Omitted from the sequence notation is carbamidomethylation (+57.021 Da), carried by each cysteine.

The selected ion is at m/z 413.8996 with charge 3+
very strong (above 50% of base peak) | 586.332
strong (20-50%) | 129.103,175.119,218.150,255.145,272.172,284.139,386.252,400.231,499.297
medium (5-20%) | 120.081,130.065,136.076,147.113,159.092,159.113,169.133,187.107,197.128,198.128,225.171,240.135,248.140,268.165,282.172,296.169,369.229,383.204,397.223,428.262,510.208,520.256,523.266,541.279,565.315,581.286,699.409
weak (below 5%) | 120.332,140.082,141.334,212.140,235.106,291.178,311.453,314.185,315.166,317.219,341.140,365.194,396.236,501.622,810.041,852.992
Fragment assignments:
y(1) +R 175.119
y(2) +P 272.172
y(3) +Q 400.231
y(4) +V 499.297
y(5) +S 586.332
y(6) +L 699.409
b(4) 541.279
y(2)-NH3 255.145
y(3)-NH3 383.204
b(2)-H2O 240.135
b(4)-H2O 523.266
int. SV-CO 159.113
int. SV 187.107
int. PW 284.139
int. SVQ 315.166
int. PWL 397.223
imm. W 159.092
Best match: EKPWLSVQPR
Assignment confidence: 99%
Mods: none; Precursor mass error: -0.1 ppm; Matched intensity: 58%; Bond coverage: 6 of 9; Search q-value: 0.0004; Observed mass: 1238.677 Da; Order taken from the database: E1-W4

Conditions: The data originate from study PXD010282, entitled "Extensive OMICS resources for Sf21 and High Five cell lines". The study's record names Spodoptera frugiperda and Trichoplusia ni. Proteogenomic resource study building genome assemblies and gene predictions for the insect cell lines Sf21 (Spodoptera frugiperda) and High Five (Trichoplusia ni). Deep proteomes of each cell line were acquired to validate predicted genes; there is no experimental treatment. Recorded for this sample: strain: High Five; material: cells; extract: tryptic peptides, high pH reversed-phase prefractionated; method: MaxQuant Andromeda peak list, HCD FTMS. The protein sample was treated with trypsin for digestion. The software merged each recognised isotope cluster into one peak at charge 1.